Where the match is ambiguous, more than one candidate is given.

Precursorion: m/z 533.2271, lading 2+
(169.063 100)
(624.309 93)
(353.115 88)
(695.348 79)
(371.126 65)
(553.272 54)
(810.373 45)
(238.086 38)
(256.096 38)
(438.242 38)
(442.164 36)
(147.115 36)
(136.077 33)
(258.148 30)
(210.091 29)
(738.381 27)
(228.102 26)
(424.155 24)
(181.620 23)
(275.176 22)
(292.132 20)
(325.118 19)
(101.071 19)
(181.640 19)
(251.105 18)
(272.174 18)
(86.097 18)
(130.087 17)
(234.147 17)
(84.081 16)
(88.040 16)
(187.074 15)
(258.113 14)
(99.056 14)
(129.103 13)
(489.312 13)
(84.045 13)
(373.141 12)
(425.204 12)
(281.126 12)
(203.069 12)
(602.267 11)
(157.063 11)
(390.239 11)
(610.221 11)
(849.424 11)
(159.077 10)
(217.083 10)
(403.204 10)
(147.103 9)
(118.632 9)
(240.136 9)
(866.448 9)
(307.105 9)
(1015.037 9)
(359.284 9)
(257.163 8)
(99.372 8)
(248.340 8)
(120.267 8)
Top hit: AN[-17.0265]SDAADYQK
Assignment confidence: 0.75
Measured neutral mass: 1064.440 Da
Fragment annotation:
(169.063 100) [b(2)]
(624.309 93) [y(5)]
(353.115 88) [b(4)-H2O]
(695.348 79) [y(6)]
(371.126 65) [b(4)]
(553.272 54) [y(4)]
(810.373 45) [y(7)]
(238.086 38) [b(3)-H2O]
(256.096 38) [b(3)]
(438.242 38) [y(3)]
(442.164 36) [b(5)]
(147.115 36) [y(1)]
(136.077 33) [immonium Y]
(258.148 30) [y(2)-NH3]
(210.091 29) [?]
(738.381 27) [?]
(228.102 26) [a(3)]
(424.155 24) [b(5)-H2O]
(181.620 23) [?]
(275.176 22) [y(2)]
(292.132 20) [internal-YQ]
(325.118 19) [?]
(101.071 19) [immonium Q]
(181.640 19) [?]
(251.105 18) [?]
(272.174 18) [?]
(86.097 18) [?]
(130.087 17) [y(1)-NH3]
(234.147 17) [?]
(84.081 16) [immonium K-NH3]
(88.040 16) [immonium D]
(187.074 15) [internal-DA]
(258.113 14) [internal-DAA]
(99.056 14) [?]
(129.103 13) [y(1)-H2O]
(489.312 13) [?]
(84.045 13) [immonium Q-NH3]
(373.141 12) [internal-DAAD]
(425.204 12) [?]
(281.126 12) [?]
(203.069 12) [internal-SD]
(602.267 11) [?]
(157.063 11) [?]
(390.239 11) [?]
(610.221 11) [b(7)-H2O]
(849.424 11) [?]
(159.077 10) [?]
(217.083 10) [?]
(403.204 10) [?]
(147.103 9) [?]
(118.632 9) [?]
(240.136 9) [?]
(866.448 9) [?]
(307.105 9) [?]
(1015.037 9) [?]
(359.284 9) [?]
(257.163 8) [y(2)-H2O]
(99.372 8) [?]
(248.340 8) [?]
(120.267 8) [?]

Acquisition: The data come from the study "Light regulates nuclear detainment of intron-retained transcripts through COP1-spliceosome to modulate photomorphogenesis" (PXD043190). Organism(s): Arabidopsis thaliana. Cleavage enzyme: trypsin. Instrument: Orbitrap Fusion; fragmentation: HCD.